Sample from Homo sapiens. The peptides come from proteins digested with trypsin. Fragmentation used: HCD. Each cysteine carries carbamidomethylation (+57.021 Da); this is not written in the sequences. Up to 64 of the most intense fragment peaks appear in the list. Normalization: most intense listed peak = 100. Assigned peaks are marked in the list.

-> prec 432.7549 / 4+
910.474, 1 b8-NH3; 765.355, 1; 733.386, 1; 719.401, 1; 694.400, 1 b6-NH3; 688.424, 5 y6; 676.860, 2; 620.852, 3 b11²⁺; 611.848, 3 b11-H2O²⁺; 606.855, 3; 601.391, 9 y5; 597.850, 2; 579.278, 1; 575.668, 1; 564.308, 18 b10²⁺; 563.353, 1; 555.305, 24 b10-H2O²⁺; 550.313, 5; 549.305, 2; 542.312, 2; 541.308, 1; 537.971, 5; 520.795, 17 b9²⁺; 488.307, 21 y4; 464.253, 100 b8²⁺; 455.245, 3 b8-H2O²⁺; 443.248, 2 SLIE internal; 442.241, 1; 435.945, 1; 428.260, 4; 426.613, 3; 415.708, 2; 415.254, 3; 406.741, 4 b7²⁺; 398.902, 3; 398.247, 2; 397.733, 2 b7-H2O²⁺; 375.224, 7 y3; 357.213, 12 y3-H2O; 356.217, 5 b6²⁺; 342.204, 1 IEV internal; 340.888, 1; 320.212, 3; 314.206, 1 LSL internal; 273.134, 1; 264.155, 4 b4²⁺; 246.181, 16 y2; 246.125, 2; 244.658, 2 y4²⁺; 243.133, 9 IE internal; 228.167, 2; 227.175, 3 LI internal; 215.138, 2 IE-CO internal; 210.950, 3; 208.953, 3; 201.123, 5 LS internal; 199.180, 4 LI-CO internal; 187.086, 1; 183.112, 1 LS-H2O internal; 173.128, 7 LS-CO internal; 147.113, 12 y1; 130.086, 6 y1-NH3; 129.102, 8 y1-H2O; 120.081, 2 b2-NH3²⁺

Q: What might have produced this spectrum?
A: {"VRRDLATDLSLIEVK": "99%"}

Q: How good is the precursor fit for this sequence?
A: Theory gives m/z 432.7558; the error is then -2.1 ppm.

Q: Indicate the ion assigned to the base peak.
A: The peak at m/z 464.253 is assigned to b8²⁺, which represents the first 8 residues (VRRDLATD), charge 2+.

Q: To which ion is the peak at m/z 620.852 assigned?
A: The peak at m/z 620.852 is the ion b11²⁺, which here means the first 11 residues (VRRDLATDLSL), charge 2+.

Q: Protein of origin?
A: Microtubule-associated protein 2 (MAP2, P11137), residues 904 to 918.